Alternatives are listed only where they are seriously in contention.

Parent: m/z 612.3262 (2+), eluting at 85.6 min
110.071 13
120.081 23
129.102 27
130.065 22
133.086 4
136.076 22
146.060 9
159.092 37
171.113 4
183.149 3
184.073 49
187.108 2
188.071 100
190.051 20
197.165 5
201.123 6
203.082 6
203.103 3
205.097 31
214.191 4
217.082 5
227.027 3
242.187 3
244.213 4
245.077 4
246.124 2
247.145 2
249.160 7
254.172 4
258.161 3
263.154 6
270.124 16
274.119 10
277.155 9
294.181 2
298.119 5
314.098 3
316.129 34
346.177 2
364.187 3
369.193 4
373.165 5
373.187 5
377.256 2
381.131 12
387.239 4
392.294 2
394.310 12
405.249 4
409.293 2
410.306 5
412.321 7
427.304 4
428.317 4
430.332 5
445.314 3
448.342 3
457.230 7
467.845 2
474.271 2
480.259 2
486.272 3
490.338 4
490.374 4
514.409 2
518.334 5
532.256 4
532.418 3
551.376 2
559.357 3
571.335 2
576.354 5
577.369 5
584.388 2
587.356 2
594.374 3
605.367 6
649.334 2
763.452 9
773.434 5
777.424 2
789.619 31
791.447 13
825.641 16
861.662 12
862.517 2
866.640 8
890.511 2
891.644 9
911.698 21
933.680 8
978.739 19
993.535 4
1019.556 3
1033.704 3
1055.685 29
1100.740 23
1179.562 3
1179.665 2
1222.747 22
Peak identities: y1 +W 205.097; b2 +KL 242.187; b3 +Y 405.249; b4 +L 518.334; b5 +S 605.367; b6 +W 791.447; b7 +V 890.511; b8 +E 1019.556; y2-H2O 316.129; b3-H2O 387.239; b5-H2O 587.356; b5-H2O^2+ 294.181; b6-H2O 773.434; a2 214.191; a3 377.256; a4 490.338; a5 577.369; a6 763.452; a7 862.517; immonium Y 136.076; immonium W 159.092
Candidates:
1. KLYLSWVEW, probability 0.99
Modifications: none | Molecular formula: C62H86N12O14 | Calculated monoisotopic mass: 1222.6386 Da | Bonds covered: 7 of 8 | From protein: Perilipin-2 (PLIN2, Q99541) | Location: 280-288 | Taxon: Homo sapiens | Measured neutral mass: 1222.638 Da | Residues the ladder does not order: K1-L2

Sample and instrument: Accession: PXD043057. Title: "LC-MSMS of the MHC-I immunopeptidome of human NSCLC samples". Material from Homo sapiens was analysed. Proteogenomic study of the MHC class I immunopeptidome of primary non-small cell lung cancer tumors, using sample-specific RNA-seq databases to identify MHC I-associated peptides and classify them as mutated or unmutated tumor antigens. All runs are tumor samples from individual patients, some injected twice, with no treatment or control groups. Experimental condition: material: lung tumor tissue; clinical group: non-small cell lung carcinoma; extract: MHC class I immunoprecipitation (W6/32), eluted peptides. No protease step here; the peptides were measured undigested. Data were collected on orbitrap.